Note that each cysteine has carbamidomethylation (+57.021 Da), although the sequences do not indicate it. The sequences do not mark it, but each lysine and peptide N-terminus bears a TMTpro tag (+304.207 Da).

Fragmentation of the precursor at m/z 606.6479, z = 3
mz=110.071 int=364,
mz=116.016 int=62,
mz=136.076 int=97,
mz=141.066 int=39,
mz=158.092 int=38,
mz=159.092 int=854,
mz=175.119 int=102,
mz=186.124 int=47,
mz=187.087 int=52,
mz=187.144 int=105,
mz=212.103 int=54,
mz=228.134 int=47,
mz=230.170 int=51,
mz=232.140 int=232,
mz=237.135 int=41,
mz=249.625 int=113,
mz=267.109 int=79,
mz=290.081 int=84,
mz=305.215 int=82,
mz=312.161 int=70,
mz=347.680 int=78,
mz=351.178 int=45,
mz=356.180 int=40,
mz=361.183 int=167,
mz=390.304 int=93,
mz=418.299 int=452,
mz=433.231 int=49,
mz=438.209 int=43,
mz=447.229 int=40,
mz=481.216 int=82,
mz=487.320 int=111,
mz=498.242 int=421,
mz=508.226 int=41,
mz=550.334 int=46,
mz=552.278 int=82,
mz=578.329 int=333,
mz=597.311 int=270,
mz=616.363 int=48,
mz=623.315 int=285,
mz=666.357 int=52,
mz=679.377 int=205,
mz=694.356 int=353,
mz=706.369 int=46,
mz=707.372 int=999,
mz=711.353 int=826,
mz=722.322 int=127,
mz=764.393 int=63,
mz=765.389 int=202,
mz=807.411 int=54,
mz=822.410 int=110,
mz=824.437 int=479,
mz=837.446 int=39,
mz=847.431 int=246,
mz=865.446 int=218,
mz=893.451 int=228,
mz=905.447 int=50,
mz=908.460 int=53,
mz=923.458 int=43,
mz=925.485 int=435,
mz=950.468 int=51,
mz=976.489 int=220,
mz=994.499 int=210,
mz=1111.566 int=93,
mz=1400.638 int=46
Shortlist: {"ICEWTINVHEGR": "99%"}
Mods: only the fixed ones | Matched intensity: 74% | Backbone bonds with an ion: 11 of 11 | Organism: Mus musculus | Measured neutral mass: 1816.922 Da | Residues the ladder does not order: none
Peaks accounted for:
110.071 → imm. H
158.092 → y1-NH3
159.092 → imm. W
175.119 → y1
228.134 → internal IN
232.140 → y2
237.135 → internal VH
249.625 → y4^2
267.109 → internal HE
290.081 → internal CE
305.215 → intact tag
351.178 → internal NVH
356.180 → y6^2
361.183 → y3
390.304 → a1
418.299 → b1
481.216 → y4-NH3
498.242 → y4
550.334 → a2
578.329 → b2
597.311 → y5
679.377 → a3
707.372 → b3
711.353 → y6
807.411 → y7-NH3
822.410 → b11^2
824.437 → y7
893.451 → b4
908.460 → y8-NH3
925.485 → y8
976.489 → b5-H2O
994.499 → b5
1111.566 → y9
1400.638 → y11

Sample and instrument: Species in the dataset: Acyrthosiphon pisum and Mus musculus. Carbonate membrane enrichment, NEM blocking of free cysteines, Lys-C/trypsin digestion, TMTpro labelling, SDC acid precipitation, DTT de-palmitoylation and iodoacetamide alkylation, high-pH RP fractionation into 20 fractions; nanoLC C18, Orbitrap Exploris 480, HCD. The sample: material: tissue membrane protein fraction (pooled TMT mix of six tissues); tmt channels: kidney, heart, brain, liver, brown adipose tissue, white adipose tissue (2 replicates each), tissue mixture; extract: SDC-ACE enriched de-palmitoylated peptides; method: TMTpro labelling, high pH RP fractionation, Orbitrap Exploris 480, HCD; fraction: high pH fraction 05. The peptides come from proteins digested with trypsin. The fragments were produced by HCD.